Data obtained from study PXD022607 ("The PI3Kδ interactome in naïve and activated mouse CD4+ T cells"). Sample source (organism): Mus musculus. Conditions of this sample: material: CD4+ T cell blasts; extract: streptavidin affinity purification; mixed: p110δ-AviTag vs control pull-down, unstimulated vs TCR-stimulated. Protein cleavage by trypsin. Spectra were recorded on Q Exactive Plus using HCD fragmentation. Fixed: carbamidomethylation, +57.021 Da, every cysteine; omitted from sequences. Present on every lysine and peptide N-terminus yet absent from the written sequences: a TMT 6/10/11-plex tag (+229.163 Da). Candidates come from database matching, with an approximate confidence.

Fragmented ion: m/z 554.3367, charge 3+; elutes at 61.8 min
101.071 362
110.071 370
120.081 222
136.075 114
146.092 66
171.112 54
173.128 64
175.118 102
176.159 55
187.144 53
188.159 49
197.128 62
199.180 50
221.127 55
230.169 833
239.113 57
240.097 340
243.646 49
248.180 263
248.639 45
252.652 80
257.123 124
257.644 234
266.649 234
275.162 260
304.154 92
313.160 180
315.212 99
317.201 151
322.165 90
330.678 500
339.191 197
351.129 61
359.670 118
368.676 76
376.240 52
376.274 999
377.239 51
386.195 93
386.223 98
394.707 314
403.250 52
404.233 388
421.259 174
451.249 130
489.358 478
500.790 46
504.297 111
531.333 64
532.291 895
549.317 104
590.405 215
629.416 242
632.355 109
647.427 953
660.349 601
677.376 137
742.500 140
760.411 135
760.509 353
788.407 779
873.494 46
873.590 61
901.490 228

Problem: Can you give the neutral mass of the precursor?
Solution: The expression (m/z − 1.00728) × 3 evaluates to 1659.988 Da.

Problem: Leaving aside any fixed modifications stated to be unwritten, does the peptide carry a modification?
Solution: The answer is no.

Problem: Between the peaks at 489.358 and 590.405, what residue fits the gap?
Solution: Gap 101.047: threonine (T), residue mass 101.048.

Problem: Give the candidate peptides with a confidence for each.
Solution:
  SSQQQLLGTLK: 99%

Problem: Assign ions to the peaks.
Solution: immonium Q 101.071, internal-LG 171.112, whole tag 230.169, internal-QQ 257.123, y4-18^2+ 315.212, b1 317.201, a2 376.240, y1 376.274, y8^3+ 377.239, b2-18 386.223, b2 404.233, y2 489.358, a3 504.297, b3 532.291, y3 590.405, y4-18 629.416, a4 632.355, y4 647.427, b4 660.349, y5-18 742.500, a5 760.411, y5 760.509, b5 788.407, a6 873.494, y6 873.590, b6 901.490